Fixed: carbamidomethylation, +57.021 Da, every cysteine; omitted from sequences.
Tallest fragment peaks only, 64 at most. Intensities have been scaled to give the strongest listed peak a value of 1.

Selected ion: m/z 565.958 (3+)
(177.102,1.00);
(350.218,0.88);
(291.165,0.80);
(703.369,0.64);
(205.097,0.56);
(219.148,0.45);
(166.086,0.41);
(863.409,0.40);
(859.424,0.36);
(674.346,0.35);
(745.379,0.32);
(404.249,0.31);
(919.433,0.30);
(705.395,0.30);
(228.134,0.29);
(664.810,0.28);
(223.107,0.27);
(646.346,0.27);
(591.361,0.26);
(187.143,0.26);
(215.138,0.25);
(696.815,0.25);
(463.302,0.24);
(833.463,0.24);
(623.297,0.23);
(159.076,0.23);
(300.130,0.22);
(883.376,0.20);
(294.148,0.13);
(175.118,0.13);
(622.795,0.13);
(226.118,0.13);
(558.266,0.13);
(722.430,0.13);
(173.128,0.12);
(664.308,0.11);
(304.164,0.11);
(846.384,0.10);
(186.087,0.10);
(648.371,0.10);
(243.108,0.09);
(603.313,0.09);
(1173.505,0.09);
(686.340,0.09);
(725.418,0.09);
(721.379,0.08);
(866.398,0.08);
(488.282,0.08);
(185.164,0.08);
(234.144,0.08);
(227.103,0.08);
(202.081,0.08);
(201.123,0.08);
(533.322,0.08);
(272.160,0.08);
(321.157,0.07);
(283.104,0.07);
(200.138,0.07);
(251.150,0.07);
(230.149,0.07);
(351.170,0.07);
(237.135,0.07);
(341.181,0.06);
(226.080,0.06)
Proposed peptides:
  ILHVQGGQCGNQIGSK (99%)
Mods: only the fixed ones; Monoisotopic mass: 1694.8522 Da; Intensity explained: 36%; Cleavage: one end was not made by the enzyme; Order not fixed by the main ion series: I1-V4, N11-Q12, S15-K16
Peak identities: [(234.144, "y2"), (243.108, "int. QGG"), (291.165, "y3"), (300.130, "int. GNQ"), (350.218, "int. LHV"), (404.249, "y4"), (463.302, "b4"), (591.361, "b5"), (646.346, "y6"), (648.371, "b6"), (686.340, "y7-NH3"), (703.369, "y7"), (705.395, "b7"), (833.463, "b8"), (846.384, "y8-NH3"), (863.409, "y8")]

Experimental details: Digestion enzyme: trypsin. The instrument in this experiment was Q Exactive.